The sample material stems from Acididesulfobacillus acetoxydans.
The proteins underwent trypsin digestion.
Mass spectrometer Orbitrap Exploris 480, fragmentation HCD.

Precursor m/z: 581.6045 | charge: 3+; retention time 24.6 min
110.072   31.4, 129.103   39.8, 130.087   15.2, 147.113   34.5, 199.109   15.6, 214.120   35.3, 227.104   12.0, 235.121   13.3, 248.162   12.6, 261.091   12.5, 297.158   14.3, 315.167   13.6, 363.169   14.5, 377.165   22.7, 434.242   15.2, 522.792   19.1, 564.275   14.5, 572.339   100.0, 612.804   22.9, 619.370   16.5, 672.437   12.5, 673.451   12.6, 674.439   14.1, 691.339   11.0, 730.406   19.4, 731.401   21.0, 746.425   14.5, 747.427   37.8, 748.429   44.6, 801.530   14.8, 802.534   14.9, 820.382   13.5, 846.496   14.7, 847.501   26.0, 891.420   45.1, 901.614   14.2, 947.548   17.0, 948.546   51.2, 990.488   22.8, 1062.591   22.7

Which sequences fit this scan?
PEEYPHVAEFHTMR
Reliability: 0.99

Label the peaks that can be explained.
110.072 is Imm-H, 199.109 is a2, 227.104 is b2, 377.165 is b6++, 564.275 is y9++, 612.804 is y10++, 691.339 is y5, 820.382 is y6, 891.420 is y7, 990.488 is y8